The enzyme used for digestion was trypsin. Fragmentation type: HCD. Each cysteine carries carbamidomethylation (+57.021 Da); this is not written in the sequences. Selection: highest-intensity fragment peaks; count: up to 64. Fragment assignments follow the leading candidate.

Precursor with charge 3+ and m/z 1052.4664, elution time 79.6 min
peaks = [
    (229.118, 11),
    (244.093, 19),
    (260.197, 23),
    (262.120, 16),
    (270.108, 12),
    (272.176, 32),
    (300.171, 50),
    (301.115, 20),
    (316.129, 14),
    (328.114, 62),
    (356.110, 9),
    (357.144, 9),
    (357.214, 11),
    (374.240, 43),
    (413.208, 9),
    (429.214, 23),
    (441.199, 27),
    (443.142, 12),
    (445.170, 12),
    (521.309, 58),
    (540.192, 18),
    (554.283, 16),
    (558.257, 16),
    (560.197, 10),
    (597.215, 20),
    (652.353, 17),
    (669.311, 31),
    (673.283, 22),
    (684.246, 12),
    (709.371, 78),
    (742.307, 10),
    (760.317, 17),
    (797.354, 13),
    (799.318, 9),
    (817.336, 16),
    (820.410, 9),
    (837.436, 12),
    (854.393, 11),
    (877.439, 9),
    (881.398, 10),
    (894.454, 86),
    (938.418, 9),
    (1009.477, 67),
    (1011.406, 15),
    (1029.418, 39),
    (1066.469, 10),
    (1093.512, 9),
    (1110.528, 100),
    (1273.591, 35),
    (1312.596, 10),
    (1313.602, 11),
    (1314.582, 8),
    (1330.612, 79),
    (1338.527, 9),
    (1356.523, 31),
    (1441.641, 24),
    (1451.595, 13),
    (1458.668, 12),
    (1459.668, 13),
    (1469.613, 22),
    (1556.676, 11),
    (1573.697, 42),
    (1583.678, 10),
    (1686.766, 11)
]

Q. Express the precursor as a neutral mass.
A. It is 3154.377 Da, since (m/z − 1.00728) × 3 gives that value.

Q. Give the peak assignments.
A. 260.197 = y(2), 374.240 = y(3), 521.309 = y(4), 652.353 = y(5), 709.371 = y(6), 837.436 = y(7), 894.454 = y(8), 1009.477 = y(9), 1110.528 = y(10), 1273.591 = y(11), 1330.612 = y(12), 1458.668 = y(13), 1573.697 = y(14), 300.171 = b(2), 429.214 = b(3), 558.257 = b(4), 673.283 = b(5), 760.317 = b(6), 817.336 = b(7), 1029.418 = b(9), 1356.523 = b(12), 1469.613 = b(13), 357.214 = y(3)-NH3, 820.410 = y(7)-NH3, 1312.596 = y(12)-H2O, 1441.641 = y(13)-NH3, 1556.676 = y(14)-NH3, 742.307 = b(6)-H2O, 1011.406 = b(9)-H2O, 1451.595 = b(13)-H2O, 272.176 = a(2), 229.118 = int DL, 244.093 = int DQ, 262.120 = int FN, 270.108 = int GPD, 301.115 = int DQG, 316.129 = int WE, 328.114 = int DPD, 357.144 = int DSGP, 441.199 = int PDDL, 443.142 = int DPDD, 445.170 = int WEE, 540.192 = int PDPDD, 554.283 = int PDDLL, 560.197 = int WEED, 669.311 = int PDDLLD, 1313.602 = y(12)-H2O isotope, 1459.668 = y(13) isotope

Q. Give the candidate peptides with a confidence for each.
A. LWEEDSGPDPDDLLDQGYTDGQGMFNLK - near certain, 99%